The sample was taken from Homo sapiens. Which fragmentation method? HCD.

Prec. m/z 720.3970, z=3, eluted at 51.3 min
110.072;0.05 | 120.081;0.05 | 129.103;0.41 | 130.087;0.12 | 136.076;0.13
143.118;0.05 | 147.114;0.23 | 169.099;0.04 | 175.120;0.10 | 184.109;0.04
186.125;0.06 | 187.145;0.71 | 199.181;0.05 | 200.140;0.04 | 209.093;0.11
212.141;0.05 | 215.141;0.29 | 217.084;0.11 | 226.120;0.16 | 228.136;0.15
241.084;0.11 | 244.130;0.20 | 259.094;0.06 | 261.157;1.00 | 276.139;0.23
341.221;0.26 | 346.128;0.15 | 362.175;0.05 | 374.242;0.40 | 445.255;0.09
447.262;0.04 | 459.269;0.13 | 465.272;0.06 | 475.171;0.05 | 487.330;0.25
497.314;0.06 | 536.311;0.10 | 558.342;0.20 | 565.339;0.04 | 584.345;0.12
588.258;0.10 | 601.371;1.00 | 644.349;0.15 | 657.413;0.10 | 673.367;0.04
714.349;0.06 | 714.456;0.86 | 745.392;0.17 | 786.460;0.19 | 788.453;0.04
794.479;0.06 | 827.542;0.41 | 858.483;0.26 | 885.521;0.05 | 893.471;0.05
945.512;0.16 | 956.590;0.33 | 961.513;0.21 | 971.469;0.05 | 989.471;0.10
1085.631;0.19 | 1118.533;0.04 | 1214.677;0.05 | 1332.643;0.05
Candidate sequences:
- TIM[+15.9949]KPASISEEELLNLINK, probability 99%
Modified residues: oxidation on M3; Molecular formula: C94H163N23O32S; Calculated mass: 2158.1555 Da; Bonds covered: 14 of 18; Neutral mass: 2158.169 Da; Order not fixed by the main ion series: T1-I2, K4-S7
Ion assignments:
601.371	y5+
261.157	y2+
714.456	y6+
187.145	a2+
827.542	y7+
129.103	y1-H2O+
374.242	y3+
956.590	y8+
215.141	b2+
341.221	int LLN
858.483	b8+
487.330	y4+
276.139	int M[+15.9949]K
147.114	y1+
244.130	y2-NH3+
1085.631	y9+
745.392	b7+
945.512	b9+
228.136	int LN
346.128	int SEE
130.087	y1-NH3+
584.345	y5-NH3+
217.084	int SE
241.084	int EE-H2O
259.094	int EE
794.479	b8-CH4SO+
1332.643	b12+
475.171	int SEEE
893.471	b16++
1214.677	y10+
362.175	b3+
200.140	int LN-CO
169.099	int PA